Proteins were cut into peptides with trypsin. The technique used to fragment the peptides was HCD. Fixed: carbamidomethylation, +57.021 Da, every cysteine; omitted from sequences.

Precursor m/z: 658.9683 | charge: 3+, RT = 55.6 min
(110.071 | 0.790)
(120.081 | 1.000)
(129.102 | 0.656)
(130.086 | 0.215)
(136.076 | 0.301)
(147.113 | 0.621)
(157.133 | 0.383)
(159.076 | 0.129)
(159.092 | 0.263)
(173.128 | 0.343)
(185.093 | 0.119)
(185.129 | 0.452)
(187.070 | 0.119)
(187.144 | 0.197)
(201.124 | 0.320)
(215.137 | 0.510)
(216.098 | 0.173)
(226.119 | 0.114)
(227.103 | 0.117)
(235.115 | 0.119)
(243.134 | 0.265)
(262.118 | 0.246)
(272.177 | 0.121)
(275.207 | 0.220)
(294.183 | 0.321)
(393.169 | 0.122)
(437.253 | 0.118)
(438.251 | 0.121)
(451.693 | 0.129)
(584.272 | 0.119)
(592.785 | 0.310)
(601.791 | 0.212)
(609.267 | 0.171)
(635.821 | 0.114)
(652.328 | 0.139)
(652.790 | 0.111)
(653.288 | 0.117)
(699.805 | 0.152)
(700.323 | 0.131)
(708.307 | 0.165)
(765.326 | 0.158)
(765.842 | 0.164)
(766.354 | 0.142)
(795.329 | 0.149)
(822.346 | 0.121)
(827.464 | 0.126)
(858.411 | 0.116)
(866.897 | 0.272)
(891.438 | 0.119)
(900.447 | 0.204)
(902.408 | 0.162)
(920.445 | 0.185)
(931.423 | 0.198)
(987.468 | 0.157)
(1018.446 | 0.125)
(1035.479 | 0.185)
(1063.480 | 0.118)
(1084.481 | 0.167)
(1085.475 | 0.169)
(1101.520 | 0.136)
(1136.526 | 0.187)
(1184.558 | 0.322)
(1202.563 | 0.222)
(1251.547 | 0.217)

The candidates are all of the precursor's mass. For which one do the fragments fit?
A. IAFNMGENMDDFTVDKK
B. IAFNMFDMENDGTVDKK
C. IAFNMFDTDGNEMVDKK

The peptide is IAFNMFDTDGNEMVDKK (C). Matching b and y ions: 7 for A, 9 for B and 11 for C.

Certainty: 0.99
Fragment ions: immonium F (120.081); y1-H2O (129.102); y1 (147.113); b2 (185.129); a2 (157.133); y2 (275.207); y11 (1251.547); y1-NH3 (130.086); y16 2+ (931.423); y10 (1136.526); y9 (1035.479); y8 (920.445); y13 2+ (765.326); y12 2+ (699.805); y9-NH3 (1018.446); y14 2+ (822.346); prec-NH3 3+ (653.288)